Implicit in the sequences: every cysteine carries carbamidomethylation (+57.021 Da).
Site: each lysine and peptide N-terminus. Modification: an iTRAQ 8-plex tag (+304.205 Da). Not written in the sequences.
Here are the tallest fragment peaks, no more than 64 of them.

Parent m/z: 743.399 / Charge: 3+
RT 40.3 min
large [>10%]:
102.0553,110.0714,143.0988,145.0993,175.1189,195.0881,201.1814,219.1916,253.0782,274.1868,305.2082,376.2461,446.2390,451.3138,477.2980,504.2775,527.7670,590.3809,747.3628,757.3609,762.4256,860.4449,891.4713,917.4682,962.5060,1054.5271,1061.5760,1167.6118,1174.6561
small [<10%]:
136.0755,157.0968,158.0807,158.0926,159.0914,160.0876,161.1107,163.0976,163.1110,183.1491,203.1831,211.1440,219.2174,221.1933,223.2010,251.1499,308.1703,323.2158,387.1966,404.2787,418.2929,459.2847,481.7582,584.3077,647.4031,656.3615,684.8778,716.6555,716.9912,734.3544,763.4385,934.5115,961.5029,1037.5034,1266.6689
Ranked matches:
#1 ATLGDEAVIHGINETEVR, 0.99
Formula: C88[13C]7H158N27[15N]O33
Intensity explained: 72%
Measured neutral mass: 2227.175 Da
Order not shown by the fragments: N13-E14, T15-E16
Peak labels: 102.0553 immonium E; 110.0714 immonium H; 158.0926 y1-NH3; 175.1189 y1; 195.0881 internal HG; 251.1499 internal IH; 274.1868 y2; 308.1703 internal IHG; 376.2461 b1; 459.2847 b2-H2O; 477.2980 b2; 504.2775 y4; 527.7670 y9^2; 584.3077 y10^2; 590.3809 b3; 647.4031 b4; 656.3615 b10^2; 684.8778 b11^2; 747.3628 y6; 762.4256 b5; 860.4449 y7; 891.4713 b6; 917.4682 y8; 934.5115 a7; 962.5060 b7; 1037.5034 y9-NH3; 1054.5271 y9; 1061.5760 b8; 1167.6118 y10; 1174.6561 b9; 1266.6689 y11

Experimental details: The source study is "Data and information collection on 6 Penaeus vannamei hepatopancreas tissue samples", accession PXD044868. Species: Penaeus vannamei. Sample details: material: hepatopancreas; treatment: white spot syndrome virus infection; time: 12 h post infection. The proteins underwent trypsin digestion. The data come from Q Exactive HF.